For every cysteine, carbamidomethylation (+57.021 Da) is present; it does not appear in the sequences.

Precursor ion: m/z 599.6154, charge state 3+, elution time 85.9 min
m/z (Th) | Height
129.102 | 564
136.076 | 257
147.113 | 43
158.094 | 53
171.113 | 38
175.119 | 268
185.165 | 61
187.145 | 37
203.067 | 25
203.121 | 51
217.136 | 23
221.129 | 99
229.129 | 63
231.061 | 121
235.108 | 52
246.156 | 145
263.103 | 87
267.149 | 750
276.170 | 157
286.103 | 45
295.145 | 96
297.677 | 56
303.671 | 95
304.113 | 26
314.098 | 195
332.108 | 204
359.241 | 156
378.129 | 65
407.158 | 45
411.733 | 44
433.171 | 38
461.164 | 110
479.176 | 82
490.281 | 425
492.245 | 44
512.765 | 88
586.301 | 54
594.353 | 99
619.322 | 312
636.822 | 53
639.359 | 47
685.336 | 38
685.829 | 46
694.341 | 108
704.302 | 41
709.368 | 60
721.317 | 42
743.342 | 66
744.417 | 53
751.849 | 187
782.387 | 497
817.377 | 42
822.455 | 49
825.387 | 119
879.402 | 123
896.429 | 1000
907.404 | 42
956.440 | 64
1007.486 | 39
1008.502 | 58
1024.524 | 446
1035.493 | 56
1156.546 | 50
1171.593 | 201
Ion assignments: 175.12 = y1 +R | 246.16 = y2 +A | 359.24 = y3 +I | 490.28 = y4 +M | 619.32 = y5 +E | 782.39 = y6 +Y | 896.43 = y7 +N | 1024.52 = y8 +K | 512.77 = y8²⁺ | 1171.59 = y9 +F | 586.30 = y9²⁺ | 636.82 = y10²⁺ +T | 694.34 = y11²⁺ +D | 751.85 = y12²⁺ +D | 825.39 = y13²⁺ +F | 295.15 = b2 +FF | 158.09 = y1-NH3 | 229.13 = y2-NH3 | 879.40 = y7-NH3 | 685.34 = y11-H2O²⁺ | 685.83 = y11-NH3²⁺ | 743.34 = y12-NH3²⁺ | 267.15 = a2 | 203.07 = internal DD-CO | 231.06 = internal DD | 235.11 = internal FD-CO | 263.10 = internal FD | 276.17 = internal FK | 314.10 = internal DDT-H2O | 332.11 = internal DDT | 378.13 = internal FDD | 407.16 = internal NYE | 479.18 = internal FDDT | 492.25 = internal DTFK | 136.08 = imm. Y
Top candidate: FFDDTFKNYEMIAR
Confidence: confident, 99%
Mods: none | Formula: C83H117N19O24S | Calculated mass: 1795.8240 Da | Backbone bonds with an ion: 13 of 13 | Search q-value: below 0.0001 | From protein: histidine kinase (IGS65_002630, A0AAX1K4U5) | Observed mass: 1795.824 Da | Order taken from the database: none

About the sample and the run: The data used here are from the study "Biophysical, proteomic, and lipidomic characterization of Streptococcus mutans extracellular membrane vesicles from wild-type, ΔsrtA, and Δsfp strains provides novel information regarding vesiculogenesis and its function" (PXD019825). Organism: Streptococcus mutans serotype C. The sample: material: cytoplasmic membrane; medium: Terleckyj defined medium; genotype: wild type. Enzymatic digestion was performed using trypsin. Analysis was carried out on Q Exactive HF.